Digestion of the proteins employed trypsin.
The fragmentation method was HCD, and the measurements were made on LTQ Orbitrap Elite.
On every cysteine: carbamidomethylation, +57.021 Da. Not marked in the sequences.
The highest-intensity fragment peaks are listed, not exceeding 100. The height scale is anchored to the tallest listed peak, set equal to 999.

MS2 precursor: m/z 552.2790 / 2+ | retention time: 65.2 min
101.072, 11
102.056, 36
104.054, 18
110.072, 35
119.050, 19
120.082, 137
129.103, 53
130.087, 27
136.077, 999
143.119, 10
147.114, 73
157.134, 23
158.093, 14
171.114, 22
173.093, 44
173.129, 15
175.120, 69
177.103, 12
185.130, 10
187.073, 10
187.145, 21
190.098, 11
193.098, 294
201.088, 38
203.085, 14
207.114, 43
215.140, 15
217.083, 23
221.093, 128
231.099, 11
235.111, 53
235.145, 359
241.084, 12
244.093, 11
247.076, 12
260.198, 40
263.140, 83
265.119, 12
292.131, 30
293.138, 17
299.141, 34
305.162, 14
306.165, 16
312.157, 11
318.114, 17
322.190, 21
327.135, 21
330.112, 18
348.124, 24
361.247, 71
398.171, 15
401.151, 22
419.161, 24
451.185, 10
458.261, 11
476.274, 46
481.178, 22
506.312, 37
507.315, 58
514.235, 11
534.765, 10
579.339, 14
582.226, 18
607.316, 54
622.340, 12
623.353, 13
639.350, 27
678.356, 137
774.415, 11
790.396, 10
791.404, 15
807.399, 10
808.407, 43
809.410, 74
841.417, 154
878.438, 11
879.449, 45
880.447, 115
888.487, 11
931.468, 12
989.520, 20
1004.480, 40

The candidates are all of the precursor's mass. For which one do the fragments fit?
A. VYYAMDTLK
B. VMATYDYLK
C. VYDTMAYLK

Select A (VYYAMDTLK). A count of matched b and y ions gives 9 for A, 3 for B and 5 for C.

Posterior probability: 99%
Annotated peaks: 147.114 y1 +K, 260.198 y2 +L, 361.247 y3 +T, 476.274 y4 +D, 607.316 y5 +M, 678.356 y6 +A, 841.417 y7 +Y, 1004.480 y8 +Y, 263.140 b2 +VY, 129.103 y1-H2O, 130.087 y1-NH3, 458.261 y4-H2O, 235.145 a2, 187.145 int(TL-CO), 203.085 int(AM), 207.114 int(YA-CO), 215.140 int(TL), 217.083 int(DT), 235.111 int(YA), 247.076 int(MD), 299.141 int(YY-CO), 318.114 int(AMD), 327.135 int(YY), 330.112 int(MDT-H2O), 348.124 int(MDT), 398.171 int(YYA), 419.161 int(AMDT), 481.178 int(YAMD), 104.054 immonium M, 136.077 immonium Y